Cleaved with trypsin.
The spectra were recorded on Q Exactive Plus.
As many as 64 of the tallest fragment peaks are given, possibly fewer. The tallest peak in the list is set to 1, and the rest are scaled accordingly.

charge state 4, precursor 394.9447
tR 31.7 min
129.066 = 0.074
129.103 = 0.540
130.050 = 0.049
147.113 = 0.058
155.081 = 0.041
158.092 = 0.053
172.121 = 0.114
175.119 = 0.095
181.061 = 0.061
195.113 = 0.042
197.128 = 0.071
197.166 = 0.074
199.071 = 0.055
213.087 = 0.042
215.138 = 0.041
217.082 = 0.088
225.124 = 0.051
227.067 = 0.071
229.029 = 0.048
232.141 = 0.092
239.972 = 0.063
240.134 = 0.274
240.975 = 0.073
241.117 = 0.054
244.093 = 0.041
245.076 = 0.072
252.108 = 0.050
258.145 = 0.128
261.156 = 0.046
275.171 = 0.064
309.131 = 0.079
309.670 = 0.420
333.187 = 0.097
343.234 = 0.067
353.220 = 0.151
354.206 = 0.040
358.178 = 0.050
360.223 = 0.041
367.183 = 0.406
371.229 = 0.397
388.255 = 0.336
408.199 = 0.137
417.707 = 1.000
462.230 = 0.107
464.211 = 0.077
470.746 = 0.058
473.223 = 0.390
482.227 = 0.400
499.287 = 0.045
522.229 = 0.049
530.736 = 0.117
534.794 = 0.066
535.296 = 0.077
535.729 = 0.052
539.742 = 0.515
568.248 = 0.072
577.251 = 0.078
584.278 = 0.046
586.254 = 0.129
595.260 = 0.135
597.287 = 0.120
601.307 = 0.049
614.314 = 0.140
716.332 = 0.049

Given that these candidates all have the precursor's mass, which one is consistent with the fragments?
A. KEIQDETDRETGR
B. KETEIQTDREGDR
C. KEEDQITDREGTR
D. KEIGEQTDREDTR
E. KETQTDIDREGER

Candidate A, KEIQDETDRETGR.

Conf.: 0.99
Peak labels:
* 158.092 = y1-NH3
* 175.119 = y1
* 199.071 = int(TD-H2O)
* 217.082 = int(TD)
* 227.067 = int(DE-H2O)
* 232.141 = y2
* 240.134 = b2-H2O
* 241.117 = b2-NH3
* 244.093 = int(QD)
* 245.076 = int(DE)
* 258.145 = b2
* 309.670 = y5++
* 333.187 = y3
* 343.234 = a3
* 353.220 = b3-H2O
* 354.206 = b3-NH3
* 358.178 = y6-H2O++
* 367.183 = y6++
* 371.229 = b3
* 417.707 = y7++
* 462.230 = y4
* 473.223 = y8-H2O++
* 482.227 = y8++
* 499.287 = b4
* 530.736 = y9-H2O++
* 539.742 = y9++
* 595.260 = y10-NH3++
* 597.287 = b5-NH3
* 601.307 = y5-NH3
* 614.314 = b5
* 716.332 = y6-NH3